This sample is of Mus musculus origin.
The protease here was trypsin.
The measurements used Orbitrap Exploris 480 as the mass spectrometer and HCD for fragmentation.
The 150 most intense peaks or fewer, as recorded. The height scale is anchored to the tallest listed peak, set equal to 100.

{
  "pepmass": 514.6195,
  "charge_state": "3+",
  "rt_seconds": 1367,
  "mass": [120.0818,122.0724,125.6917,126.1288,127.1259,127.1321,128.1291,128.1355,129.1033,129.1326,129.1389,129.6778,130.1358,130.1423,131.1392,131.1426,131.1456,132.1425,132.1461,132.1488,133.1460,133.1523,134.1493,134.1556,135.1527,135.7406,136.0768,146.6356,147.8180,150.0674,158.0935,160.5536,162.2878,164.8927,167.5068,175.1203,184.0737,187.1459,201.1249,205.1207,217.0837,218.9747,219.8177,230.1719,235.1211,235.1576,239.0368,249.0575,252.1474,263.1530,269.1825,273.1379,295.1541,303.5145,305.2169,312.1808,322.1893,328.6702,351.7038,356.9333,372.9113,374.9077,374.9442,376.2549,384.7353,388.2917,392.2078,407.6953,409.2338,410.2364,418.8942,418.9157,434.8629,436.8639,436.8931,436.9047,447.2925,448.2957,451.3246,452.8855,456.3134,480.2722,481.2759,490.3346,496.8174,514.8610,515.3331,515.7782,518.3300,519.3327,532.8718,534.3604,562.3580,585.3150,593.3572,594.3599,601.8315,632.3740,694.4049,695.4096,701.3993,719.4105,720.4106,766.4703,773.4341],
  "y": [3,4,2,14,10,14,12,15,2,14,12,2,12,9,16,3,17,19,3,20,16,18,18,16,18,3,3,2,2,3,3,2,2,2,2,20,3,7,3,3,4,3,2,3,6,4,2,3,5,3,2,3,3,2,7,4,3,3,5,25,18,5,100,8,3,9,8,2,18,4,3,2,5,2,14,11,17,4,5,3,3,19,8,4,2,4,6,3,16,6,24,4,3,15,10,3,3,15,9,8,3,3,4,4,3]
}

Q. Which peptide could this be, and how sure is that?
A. (+304.21)-AAANSETIAPHR (high)

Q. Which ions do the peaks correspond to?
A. reporter (126.1288) | reporter (127.1259) | reporter (127.1321) | reporter (128.1291) | reporter (128.1355) | reporter (129.1326) | reporter (129.1389) | reporter (130.1358) | reporter (130.1423) | reporter (131.1392) | reporter (131.1426) | reporter (131.1456) | reporter (132.1425) | reporter (132.1461) | reporter (132.1488) | reporter (133.1460) | reporter (133.1523) | reporter (134.1493) | reporter (134.1556) | reporter (135.1527) | y1-NH3 (158.0935) | y1 (175.1203) | y3(2+) (205.1207) | y2-NH3 (295.1541) | tag ion (305.2169) | y2 (312.1808) | b1 (376.2549) | y3-NH3 (392.2078) | y3 (409.2338) | y3 13C (410.2364) | b2 (447.2925) | b2 13C (448.2957) | y4 (480.2722) | y4 13C (481.2759) | a3 (490.3346) | b3 (518.3300) | b3 13C (519.3327) | y5 (593.3572) | y5 13C (594.3599) | b4 (632.3740) | y6 (694.4049) | y6 13C (695.4096) | b5-H2O (701.3993) | b5 (719.4105)

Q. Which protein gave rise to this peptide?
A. GON-4-like protein (Gon4l, Q9DB00), residues 2043 to 2054.

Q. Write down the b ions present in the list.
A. b1, b2, b3, b4 and b5.

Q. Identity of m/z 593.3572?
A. The m/z 593.3572 peak is y5, meaning the last 5 residues (IAPHR), charge 1+.